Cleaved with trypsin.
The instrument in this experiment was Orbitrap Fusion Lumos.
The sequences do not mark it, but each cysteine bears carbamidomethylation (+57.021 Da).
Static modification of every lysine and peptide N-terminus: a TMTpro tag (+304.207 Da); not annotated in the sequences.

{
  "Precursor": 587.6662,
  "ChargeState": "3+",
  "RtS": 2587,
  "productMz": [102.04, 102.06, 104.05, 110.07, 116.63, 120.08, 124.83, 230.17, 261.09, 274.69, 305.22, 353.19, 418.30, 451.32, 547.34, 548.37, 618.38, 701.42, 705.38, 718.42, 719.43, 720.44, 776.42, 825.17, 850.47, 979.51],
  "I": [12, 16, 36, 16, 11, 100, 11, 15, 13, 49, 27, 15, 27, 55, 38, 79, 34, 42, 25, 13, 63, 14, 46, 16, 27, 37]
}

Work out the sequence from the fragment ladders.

Neutral mass 1759.977 Da (precursor m/z 587.6662, 3+).

We read the b series from the N-terminus, starting from a proton (1.007):
b1 418.30: +417.29 = L/I with the terminal +304.21
b2 547.34: +129.04 = E
b3 618.38: +71.04 = A
b4 719.43: +101.05 = T
b5 850.47: +131.04 = M
b6 979.51: +129.04 = E
Taking water and the last b ion from MH+ leaves 763.46 = a gap that this step does not resolve

That gives LEATME<763.46>; these steps do not settle the rest. L stands for leucine or isoleucine, which have the same mass.

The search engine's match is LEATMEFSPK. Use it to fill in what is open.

The gap of 763.46 is FSPK(tmtpro), calculated 763.455.
Its calculated mass is 1759.968 Da, and the precursor gives 1759.977.

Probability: 0.99
Annotation: imm E 102.06 | imm M 104.05 | imm F 120.08 | int. ME 261.09 | y2++ 274.69 | whole tag 305.22 | b1 418.30 | y1 451.32 | b2 547.34 | y2 548.37 | b3 618.38 | b4-H2O 701.42 | b4 719.43 | b5 850.47 | b6 979.51